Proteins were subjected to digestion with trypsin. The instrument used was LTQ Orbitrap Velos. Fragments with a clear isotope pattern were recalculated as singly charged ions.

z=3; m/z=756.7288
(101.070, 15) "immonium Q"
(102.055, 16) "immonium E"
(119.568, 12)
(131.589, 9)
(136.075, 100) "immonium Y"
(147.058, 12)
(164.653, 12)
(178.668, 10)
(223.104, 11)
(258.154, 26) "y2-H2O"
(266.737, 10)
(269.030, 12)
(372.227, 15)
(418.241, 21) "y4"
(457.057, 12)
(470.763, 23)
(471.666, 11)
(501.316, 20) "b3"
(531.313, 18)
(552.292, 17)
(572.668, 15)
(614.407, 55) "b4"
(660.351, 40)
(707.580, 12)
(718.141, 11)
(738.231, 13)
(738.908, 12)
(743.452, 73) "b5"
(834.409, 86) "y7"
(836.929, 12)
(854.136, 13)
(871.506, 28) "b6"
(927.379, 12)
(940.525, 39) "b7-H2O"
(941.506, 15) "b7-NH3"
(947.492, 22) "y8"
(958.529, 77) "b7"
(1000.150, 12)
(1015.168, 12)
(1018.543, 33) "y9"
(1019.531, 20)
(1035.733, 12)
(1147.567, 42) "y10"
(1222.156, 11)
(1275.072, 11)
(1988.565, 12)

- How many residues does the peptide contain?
  Peptide length = 18 residues.

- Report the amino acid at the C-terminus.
  Arginine (R).

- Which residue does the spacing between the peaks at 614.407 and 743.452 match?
  The residue matching the gap of 129.045 is glutamate (E), residue mass 129.043.

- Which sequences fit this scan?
  - [TMT6plex]-VATLEQSYEALC[Propionamide]ELAATR (confident, 99%)

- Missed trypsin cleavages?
  No, none.

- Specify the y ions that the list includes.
  y4, y7, y8, y9 and y10.